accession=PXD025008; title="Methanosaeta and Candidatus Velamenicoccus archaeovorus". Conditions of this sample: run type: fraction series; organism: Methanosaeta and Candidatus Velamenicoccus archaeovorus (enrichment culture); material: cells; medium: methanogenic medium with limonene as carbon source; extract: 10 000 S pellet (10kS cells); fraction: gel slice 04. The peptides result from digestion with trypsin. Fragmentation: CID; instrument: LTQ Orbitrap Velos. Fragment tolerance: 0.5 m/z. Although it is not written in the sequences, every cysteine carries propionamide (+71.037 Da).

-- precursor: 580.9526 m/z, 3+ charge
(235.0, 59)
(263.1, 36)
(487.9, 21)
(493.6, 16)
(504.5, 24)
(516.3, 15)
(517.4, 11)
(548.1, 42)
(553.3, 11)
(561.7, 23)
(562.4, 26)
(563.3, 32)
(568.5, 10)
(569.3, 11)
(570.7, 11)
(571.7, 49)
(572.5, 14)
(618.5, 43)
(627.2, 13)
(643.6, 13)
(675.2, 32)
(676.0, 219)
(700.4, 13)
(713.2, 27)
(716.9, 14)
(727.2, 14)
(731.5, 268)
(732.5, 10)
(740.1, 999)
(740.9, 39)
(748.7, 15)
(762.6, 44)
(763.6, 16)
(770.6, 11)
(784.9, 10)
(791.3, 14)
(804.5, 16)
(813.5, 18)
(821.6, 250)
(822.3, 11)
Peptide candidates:
#1 VYQDLDFEIERGEK (confidence 0.99)
PTMs: none
Calculated mass: 1739.8366 Da
Mass error: -0.4 ppm
Matched intensity: 77%
Bond coverage: 6 of 13
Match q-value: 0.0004
Stretches of unproven order: D4-L5, F7-E8, I9-K14
Ion assignments: 235.0 = a2; 263.1 = b2; 504.5 = y8^2+; 548.1 = y13^3+; 561.7 = y9^2+; 676.0 = y11^2+; 731.5 = y6; 732.5 = y6 M+1; 740.1 = y12^2+; 821.6 = y13^2+